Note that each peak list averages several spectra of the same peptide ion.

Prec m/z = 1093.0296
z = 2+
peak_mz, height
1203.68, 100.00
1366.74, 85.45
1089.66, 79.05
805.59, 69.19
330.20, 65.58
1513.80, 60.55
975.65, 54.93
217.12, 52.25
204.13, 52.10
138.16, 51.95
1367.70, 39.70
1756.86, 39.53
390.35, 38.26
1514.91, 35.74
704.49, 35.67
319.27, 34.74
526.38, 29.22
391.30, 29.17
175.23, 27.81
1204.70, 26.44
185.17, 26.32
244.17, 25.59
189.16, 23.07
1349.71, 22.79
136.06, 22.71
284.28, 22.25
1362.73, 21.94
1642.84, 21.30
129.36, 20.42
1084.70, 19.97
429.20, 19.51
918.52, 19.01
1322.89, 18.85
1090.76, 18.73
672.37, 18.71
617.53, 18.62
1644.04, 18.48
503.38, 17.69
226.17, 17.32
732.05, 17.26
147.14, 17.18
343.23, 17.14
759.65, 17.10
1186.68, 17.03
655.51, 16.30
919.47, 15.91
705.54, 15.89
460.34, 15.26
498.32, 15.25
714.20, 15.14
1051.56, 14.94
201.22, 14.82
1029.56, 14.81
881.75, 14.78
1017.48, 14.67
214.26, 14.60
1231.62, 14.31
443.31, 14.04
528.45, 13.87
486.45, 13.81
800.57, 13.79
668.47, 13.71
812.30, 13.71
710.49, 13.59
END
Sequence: SELVNEFYNNGLTSNLAGSR 0.99
Intensity explained: 68%
Protein match: Phenylalanine/tyrosine ammonia-lyase (PAL1, Q8VXG7)
Taxon: Zea mays
Peaks accounted for: {"175.23": "y1 +R", "319.27": "y3 +GS", "390.35": "y4 +A", "503.38": "y5 +L", "617.53": "y6 +N", "704.49": "y7 +S", "805.59": "y8 +T", "918.52": "y9 +L", "975.65": "y10 +G", "1089.66": "y11 +N", "1203.68": "y12 +N", "1366.74": "y13 +Y", "1513.80": "y14 +F", "1642.84": "y15 +E", "1756.86": "y16 +N", "217.12": "b2 +SE", "330.20": "b3 +L", "429.20": "b4 +V", "672.37": "b6 +NE", "244.17": "y2-H2O", "486.45": "y5-NH3", "1186.68": "y12-NH3", "1349.71": "y13-NH3", "526.38": "b5-NH3", "655.51": "b6-NH3", "1362.73": "b12-H2O", "189.16": "a2", "136.06": "Imm-Y", "705.54": "y7 isotope", "1090.76": "y11 isotope", "1204.70": "y12 isotope", "1367.70": "y13 isotope", "1514.91": "y14 isotope", "1644.04": "y15 isotope"}

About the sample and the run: In terms of species, the sample is from Zea mays. MS2 fragmentation method: HCD. Fragments were measured at unit resolution, so match them within 0.5 m/z.